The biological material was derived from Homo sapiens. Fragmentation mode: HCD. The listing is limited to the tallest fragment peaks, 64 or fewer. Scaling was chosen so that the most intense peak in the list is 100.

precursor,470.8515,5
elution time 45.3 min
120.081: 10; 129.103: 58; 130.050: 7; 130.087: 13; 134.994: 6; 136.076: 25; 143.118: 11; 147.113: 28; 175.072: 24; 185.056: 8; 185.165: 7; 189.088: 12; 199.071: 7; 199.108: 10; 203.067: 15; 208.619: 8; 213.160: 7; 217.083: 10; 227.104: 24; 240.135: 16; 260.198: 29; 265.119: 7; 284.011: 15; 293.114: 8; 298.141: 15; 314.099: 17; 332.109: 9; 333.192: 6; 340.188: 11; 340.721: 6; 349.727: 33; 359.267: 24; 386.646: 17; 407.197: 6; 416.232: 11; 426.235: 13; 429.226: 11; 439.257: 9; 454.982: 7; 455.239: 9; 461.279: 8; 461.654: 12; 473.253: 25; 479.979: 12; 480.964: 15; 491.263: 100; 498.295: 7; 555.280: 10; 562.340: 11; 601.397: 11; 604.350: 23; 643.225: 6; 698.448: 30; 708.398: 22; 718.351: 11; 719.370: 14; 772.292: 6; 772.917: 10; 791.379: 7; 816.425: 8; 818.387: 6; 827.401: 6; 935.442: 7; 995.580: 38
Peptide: KGFTGIDSEYEKPEAPELVLK (0.99)
Modifications: none | Precursor mass error: +4.6 ppm | Source protein: Bifunctional 3'-phosphoadenosine 5'-phosphosulfate synthase 1 (PAPSS1, O43252) | Taxon: Homo sapiens | Observed mass: 2349.221 Da | Stretches of unproven order: K1-F3, T4-G5, Y10-E11, P13-E14, E17-L18
Interpreted peaks:
| m/z | ion |
|---|---|
| 120.08 | imm(F) |
| 129.10 | y1-H2O |
| 130.09 | y1-NH3 |
| 136.08 | imm(Y) |
| 147.11 | y1 |
| 175.07 | internal DS-CO |
| 185.06 | internal DS-H2O |
| 185.17 | internal LV-CO |
| 189.09 | internal SE-CO |
| 199.07 | internal SE-H2O |
| 199.11 | internal PE-CO |
| 203.07 | internal DS |
| 208.62 | b4-H2O^2+ |
| 213.16 | internal LV |
| 217.08 | internal SE |
| 227.10 | internal PE |
| 260.20 | y2 |
| 265.12 | internal EY-CO |
| 293.11 | internal EY |
| 298.14 | internal PEA |
| 314.10 | internal DSE-H2O |
| 332.11 | internal DSE |
| 333.19 | b3 |
| 340.19 | internal PEL |
| 340.72 | y6-H2O^2+ |
| 349.73 | y6^2+ |
| 359.27 | y3 |
| 416.23 | b4-H2O |
| 426.24 | internal KPEA |
| 439.26 | internal PELV |
| 473.25 | b5-H2O |
| 491.26 | b5 |
| 498.30 | y9^2+ |
| 562.34 | y10^2+ |
| 601.40 | y5 |
| 604.35 | b6 |
| 698.45 | y6 |
| 708.40 | y12^2+ |
| 718.35 | b13-NH3^2+ |
| 719.37 | b7 |
| 772.92 | y13^2+ |
| 791.38 | b14^2+ |
| 816.43 | y14^2+ |
| 818.39 | b15-NH3^2+ |
| 935.44 | b9 |
| 995.58 | y9 |